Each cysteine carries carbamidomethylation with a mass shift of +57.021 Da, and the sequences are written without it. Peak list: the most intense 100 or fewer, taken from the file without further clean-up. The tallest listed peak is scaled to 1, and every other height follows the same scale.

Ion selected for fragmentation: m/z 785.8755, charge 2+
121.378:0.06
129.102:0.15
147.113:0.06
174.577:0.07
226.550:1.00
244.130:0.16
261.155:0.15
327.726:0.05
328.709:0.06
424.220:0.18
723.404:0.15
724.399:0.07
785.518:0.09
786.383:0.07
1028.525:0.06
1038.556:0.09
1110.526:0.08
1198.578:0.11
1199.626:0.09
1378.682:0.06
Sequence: SGVECDSISIVYNK (confidence 99%)
Mods: only the fixed ones | Matched intensity: 38% | Cleavages seen: 7 of 13 | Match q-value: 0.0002 | Protein match: ATP synthase subunit gamma, mitochondrial (FOMPIDRAFT_1022554, S8FYH9) | Observed mass: 1569.736 Da
Ion assignments:
ion	m/z
y3	424.220
b3	244.130
y2	261.155
y6	723.404
y1-18	129.102
y10	1198.578
y9	1038.556
y1	147.113

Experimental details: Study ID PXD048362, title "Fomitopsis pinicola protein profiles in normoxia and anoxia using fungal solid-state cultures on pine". Biological source: Fomitopsis pinicola. Digest: trypsin. MS instrument: Orbitrap Exploris 480.